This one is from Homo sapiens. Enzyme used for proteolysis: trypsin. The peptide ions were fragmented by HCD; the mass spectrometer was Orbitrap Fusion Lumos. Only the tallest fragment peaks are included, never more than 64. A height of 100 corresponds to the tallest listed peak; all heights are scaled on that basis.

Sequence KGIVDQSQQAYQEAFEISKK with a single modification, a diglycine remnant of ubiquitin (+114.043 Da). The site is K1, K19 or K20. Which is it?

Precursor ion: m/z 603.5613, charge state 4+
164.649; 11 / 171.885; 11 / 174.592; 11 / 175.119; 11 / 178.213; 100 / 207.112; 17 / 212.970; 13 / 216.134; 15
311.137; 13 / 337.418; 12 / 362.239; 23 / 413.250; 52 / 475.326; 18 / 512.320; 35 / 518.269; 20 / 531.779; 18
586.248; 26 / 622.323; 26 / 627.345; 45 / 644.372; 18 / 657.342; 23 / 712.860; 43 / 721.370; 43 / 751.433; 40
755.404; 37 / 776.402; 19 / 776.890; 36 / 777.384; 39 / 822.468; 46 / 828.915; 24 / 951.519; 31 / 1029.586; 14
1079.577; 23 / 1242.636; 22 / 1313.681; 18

K1 carries the modification: K(gg)GIVDQSQQAYQEAFEISKK. It is K1, and not K19, that fits b3 at 413.250, b5 at 627.345 and y7 at 822.468. Placement on K1 fits b3 at 413.250, b5 at 627.345 and y7 at 822.468; placement on K20 does not.

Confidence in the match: 0.99
Assigned peaks: [(362.239, "y3"), (475.326, "y4"), (751.433, "y6"), (822.468, "y7"), (951.519, "y8"), (1079.577, "y9"), (1242.636, "y10"), (1313.681, "y11"), (657.342, "y11²⁺"), (721.370, "y12²⁺"), (828.915, "y14²⁺"), (413.250, "b3"), (512.320, "b4"), (627.345, "b5"), (755.404, "b6"), (531.779, "y9-NH3²⁺"), (712.860, "y12-NH3²⁺"), (776.402, "y13-H2O²⁺"), (776.890, "y13-NH3²⁺"), (216.134, "SK internal")]